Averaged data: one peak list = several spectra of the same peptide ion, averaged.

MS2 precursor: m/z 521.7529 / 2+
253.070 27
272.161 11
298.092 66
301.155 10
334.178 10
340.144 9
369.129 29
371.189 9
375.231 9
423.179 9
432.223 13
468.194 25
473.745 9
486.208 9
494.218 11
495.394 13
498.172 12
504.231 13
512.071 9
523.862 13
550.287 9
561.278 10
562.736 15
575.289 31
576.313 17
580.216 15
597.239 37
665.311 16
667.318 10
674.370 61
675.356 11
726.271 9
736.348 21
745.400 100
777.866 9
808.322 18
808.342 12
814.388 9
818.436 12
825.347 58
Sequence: C(+57.02)HAVEIDAK [0.99]
Modifications: carbamidomethylation on C1; Formula: C43H71N13O15S; Calculated monoisotopic mass: 1041.4913 Da; Bond coverage: 5 of 8; Order not shown by the fragments: C1-H2, I6-D7, A8-K9
Peaks accounted for:
298.092	b2
369.129	b3
468.194	b4
575.289	y5
597.239	b5
674.370	y6
745.400	y7
825.347	b7

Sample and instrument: Biological source: Zea mays. Fragmentation = CID.